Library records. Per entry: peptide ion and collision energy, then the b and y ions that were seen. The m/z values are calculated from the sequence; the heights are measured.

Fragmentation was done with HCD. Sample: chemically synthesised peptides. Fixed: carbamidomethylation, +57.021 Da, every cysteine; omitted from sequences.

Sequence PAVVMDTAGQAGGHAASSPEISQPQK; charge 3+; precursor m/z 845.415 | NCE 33
147.113=75 <y1+>
169.097=999 <b2+>
268.166=822 <b3+>
275.171=38 <y2+>
367.234=270 <b4+>
372.224=760 <y3+>
498.274=38 <b5+>
500.283=29 <y4+>
587.315=88 <y5+>
613.301=27 <b6+>
700.399=56 <y6+>
714.349=25 <b7+>
782.889=48 <y16++>
875.429=97 <y18++>
910.948=42 <y19++>
961.472=103 <y20++>
1013.526=72 <y9+>
1018.985=132 <y21++>
1084.505=147 <y22++>
1100.558=87 <y10+>
1134.040=56 <y23++>
1171.595=111 <y11+>
1242.632=67 <y12+>
1493.734=61 <y15+>

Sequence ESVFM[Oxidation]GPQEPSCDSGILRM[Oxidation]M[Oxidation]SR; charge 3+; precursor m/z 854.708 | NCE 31
175.119=109 <y1+>
217.082=194 <b2+>
316.150=253 <b3+>
463.219=162 <b4+>
541.776=174 <y9++>
679.305=66 <y11++>
722.821=62 <y12++>
771.347=963 <y13++>
835.868=263 <y14++>
892.387=70 <b8+>
948.424=499 <y16++>
976.935=999 <y17++>
1050.453=265 <y18++>
1082.545=72 <y9+>
1123.987=130 <y19++>

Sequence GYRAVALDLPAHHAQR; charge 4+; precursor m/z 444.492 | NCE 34
175.119=431 <y1+>
221.092=34 <b2+>
256.140=143 <y4++>
272.812=54 <y7+++>
303.178=130 <y2+>
324.670=583 <y5++>
360.188=117 <y6++>
374.215=406 <y3+>
377.193=209 <b3+>
408.715=999 <y7++>
410.223=234 <y11+++>
448.230=196 <b4+>
465.257=226 <y8++>
511.274=945 <y4+>
522.770=64 <y9++>
547.299=364 <b5+>
579.312=55 <y10++>
618.336=746 <b6+>
648.332=316 <y5+>
719.370=274 <y6+>
816.422=286 <y7+>
846.447=276 <b8+>

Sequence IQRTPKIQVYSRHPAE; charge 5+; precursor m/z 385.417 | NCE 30
148.060=999 <y1+>
199.629=53 <b3++>
219.098=253 <y2+>
242.150=141 <b2+>
242.154=141 <b6+++>
316.150=557 <y3+>
362.727=268 <b6++>
419.269=171 <b7++>
430.206=95 <y7++>
479.741=103 <y8++>
483.298=209 <b8++>
490.956=366 <b12+++>
532.832=89 <b9++>
536.642=271 <b13+++>
543.770=61 <y9++>
600.312=59 <y10++>
696.342=128 <y6+>
724.446=133 <b6+>
735.931=249 <b12++>
859.406=108 <y7+>

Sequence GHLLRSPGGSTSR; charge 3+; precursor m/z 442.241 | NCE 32
175.119=40 <y1+>
195.088=316 <b2+>
289.182=31 <b5++>
308.172=58 <b3+>
331.167=20 <y7++>
450.231=20 <y4+>
452.733=54 <y9++>
507.252=19 <y5+>
509.275=401 <y10++>
564.274=45 <y6+>
565.817=999 <y11++>
661.326=53 <y7+>
748.358=34 <y8+>

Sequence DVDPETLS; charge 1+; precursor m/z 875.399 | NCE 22
215.103=5 <b2+>
219.134=2 <y2+>
320.182=13 <y3+>
330.130=25 <b3+>
427.182=23 <b4+>
449.224=2 <y4+>
546.277=579 <y5+>
556.225=114 <b5+>
657.273=292 <b6+>
661.304=118 <y6+>
770.357=999 <b7+>

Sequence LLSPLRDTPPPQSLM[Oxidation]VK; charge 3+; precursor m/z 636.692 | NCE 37
147.113=789 <y1+>
227.175=999 <b2+>
246.181=316 <y2+>
314.207=157 <b3+>
393.217=317 <y3+>
409.726=171 <y7++>
458.252=484 <y8++>
506.301=164 <y4+>
506.778=173 <y9++>
593.333=406 <y5+>
594.343=92 <b11++>
721.391=215 <y6+>
749.408=86 <y13++>
795.472=291 <b7+>
797.935=250 <y14++>
818.444=950 <y7+>
841.451=394 <y15++>
896.520=658 <b8+>
915.497=468 <y8+>
1012.550=184 <y9+>

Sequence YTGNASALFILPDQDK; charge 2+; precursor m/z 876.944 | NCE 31
147.113=31 <y1+>
262.140=59 <y2+>
265.118=96 <b2+>
390.198=106 <y3+>
436.183=49 <b4+>
505.225=54 <y4+>
507.220=103 <b5+>
602.278=999 <y5+>
715.362=381 <y6+>
828.446=143 <y7+>
975.515=221 <y8+>
1088.599=133 <y9+>
1159.636=103 <y10+>
1246.668=129 <y11+>
1317.705=27 <y12+>
1488.769=46 <y14+>

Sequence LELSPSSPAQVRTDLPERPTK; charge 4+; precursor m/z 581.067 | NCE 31
147.113=15 <y1+>
243.134=831 <b2+>
345.213=10 <y3+>
356.218=104 <b3+>
364.208=59 <y6++>
420.751=69 <y7++>
443.250=68 <b4+>
501.314=16 <y4+>
504.283=32 <y13+++>
536.634=167 <y14+++>
565.644=79 <y15+++>
594.655=21 <y16+++>
606.838=21 <y10++>
627.006=937 <y17+++>
627.335=999 <b6+>
630.357=15 <y5+>
633.346=6 <b12++>
656.017=161 <y18+++>
659.685=11 <b18+++>
720.402=90 <y12++>
727.410=86 <y6+>
755.920=111 <y13++>
804.447=848 <y14++>
811.420=5 <b8+>
840.494=115 <y7+>
847.963=494 <y15++>
882.457=53 <b9+>
891.479=663 <y16++>
940.005=289 <y17++>
983.521=60 <y18++>
989.024=11 <b18++>
1056.568=8 <y9+>

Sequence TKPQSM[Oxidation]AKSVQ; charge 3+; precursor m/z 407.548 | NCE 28
147.076=999 <y1+>
230.150=735 <b2+>
246.145=98 <y2+>
447.721=51 <y8++>
461.272=124 <y4+>
488.250=197 <b9++>
496.247=431 <y9++>
532.309=308 <y5+>
542.293=106 <b5+>
560.295=135 <y10++>
679.344=52 <y6+>
760.366=52 <b7+>
766.376=176 <y7+>
888.461=53 <b8+>

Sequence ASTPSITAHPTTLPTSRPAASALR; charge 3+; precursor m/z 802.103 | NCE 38
159.076=39 <b2+>
175.119=237 <y1+>
288.203=10 <y2+>
357.177=13 <b4+>
359.240=14 <y3+>
517.309=15 <y5+>
563.820=80 <y11++>
620.362=24 <y12++>
670.886=33 <y13++>
685.399=137 <y7+>
721.410=70 <y14++>
729.378=16 <b8+>
769.936=999 <y15++>
838.466=274 <y16++>
873.984=156 <y17++>
924.508=249 <y18++>
981.050=50 <y19++>
1024.566=67 <y20++>
1029.580=15 <y10+>
1073.092=123 <y21++>
1126.633=29 <y11+>
1538.865=33 <y15+>

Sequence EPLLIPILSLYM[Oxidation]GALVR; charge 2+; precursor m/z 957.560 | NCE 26
175.119=29 <y1+>
340.187=76 <b3+>
453.271=311 <b4+>
515.330=28 <y5+>
566.355=479 <b5+>
674.886=126 <y12++>
731.429=77 <y13++>
825.429=25 <y7+>
889.576=22 <b8+>
1025.545=94 <y9+>
1138.629=29 <y10+>
1348.766=999 <y12+>
1461.850=79 <y13+>

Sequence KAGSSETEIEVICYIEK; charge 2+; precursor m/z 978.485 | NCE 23
147.113=514 <y1+>
200.139=192 <b2+>
257.161=191 <b3+>
276.155=768 <y2+>
344.193=204 <b4+>
389.239=447 <y3+>
431.225=161 <b5+>
552.303=379 <y4+>
560.267=346 <b6+>
566.280=137 <b11++>
622.822=126 <b12++>
661.315=384 <b7+>
702.837=167 <b13++>
712.333=834 <y5+>
784.369=304 <b14++>
790.358=547 <b8+>
825.417=725 <y6+>
840.911=198 <b15++>
903.442=733 <b9+>
905.432=313 <b16++>
924.486=549 <y7+>
1032.484=630 <b10+>
1053.529=763 <y8+>
1131.553=691 <b11+>
1166.613=545 <y9+>
1244.637=999 <b12+>
1396.703=585 <y11+>
1404.667=319 <b13+>
1567.731=279 <b14+>
1612.777=190 <y13+>
1680.815=308 <b15+>
1756.831=260 <y15+>
1809.858=228 <b16+>
1827.868=135 <y16+>

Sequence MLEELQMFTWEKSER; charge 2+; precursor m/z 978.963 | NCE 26
175.119=175 <y1+>
245.132=387 <b2+>
374.174=376 <b3+>
391.194=382 <y3+>
468.233=141 <y7++>
503.217=606 <b4+>
519.289=365 <y4+>
616.301=436 <b5+>
648.331=180 <y5+>
727.858=288 <y11++>
744.360=371 <b6+>
792.380=201 <y12++>
834.410=399 <y6+>
856.901=777 <y13++>
875.400=221 <b7+>
913.443=367 <y14++>
935.458=917 <y7+>
1082.526=999 <y8+>
1213.567=963 <y9+>
1341.626=787 <y10+>
1454.710=351 <y11+>